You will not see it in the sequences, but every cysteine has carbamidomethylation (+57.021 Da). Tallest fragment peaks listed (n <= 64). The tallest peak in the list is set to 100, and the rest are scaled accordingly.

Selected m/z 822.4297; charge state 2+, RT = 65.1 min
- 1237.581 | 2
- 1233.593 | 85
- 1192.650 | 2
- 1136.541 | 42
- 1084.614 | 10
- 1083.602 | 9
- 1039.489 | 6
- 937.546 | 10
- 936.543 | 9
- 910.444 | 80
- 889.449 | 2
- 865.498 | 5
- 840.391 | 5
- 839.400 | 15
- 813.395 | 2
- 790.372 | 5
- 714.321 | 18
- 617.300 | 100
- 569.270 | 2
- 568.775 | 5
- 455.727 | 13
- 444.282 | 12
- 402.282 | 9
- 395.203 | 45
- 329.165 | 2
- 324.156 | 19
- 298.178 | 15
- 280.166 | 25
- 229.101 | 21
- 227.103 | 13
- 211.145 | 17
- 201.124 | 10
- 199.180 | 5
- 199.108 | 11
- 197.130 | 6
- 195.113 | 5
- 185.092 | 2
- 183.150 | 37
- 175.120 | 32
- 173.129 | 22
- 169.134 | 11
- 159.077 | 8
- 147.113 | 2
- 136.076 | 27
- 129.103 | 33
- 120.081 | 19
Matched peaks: y1 +R (175.120), y3 +YG (395.203), y6 +GFD (714.321), y7 +V (813.395), y8 +P (910.444), y8++ (455.727), y9 +E (1039.489), y10 +P (1136.541), y10++ (568.775), y11 +P (1233.593), y11++ (617.300), b2 +LS (201.124), b3 +P (298.178), b3-H2O (280.166), a2 (173.129), internal PV-CO (169.134), internal PL-CO (183.150), internal SP (185.092), internal PP (195.113), internal PV (197.130), internal PE-CO (199.108), internal PL (211.145), internal PE (227.103), internal PPE (324.156), imm(F) (120.081), imm(Y) (136.076)
Top hit: LSPLPPEPVGFDYGR
Estimated confidence: 90%
Mods: none
Precursor error: +5.7 ppm
Matched intensity: 80%
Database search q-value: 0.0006
Observed mass: 1642.845 Da

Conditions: Origin (species): Arabidopsis thaliana. Sample details: strain: Col-0; material: roots; treatment: naphthyl acetic acid; dose: 5 µM; time: 3 days after treatment (17 days growth); medium: 0.3x Murashige and Skoog, 1% sucrose, liquid; extract: anti-GFP co-immunoprecipitation of crosslinked microsomes. Peptides were produced with trypsin as the protease. Recorded on Q Exactive.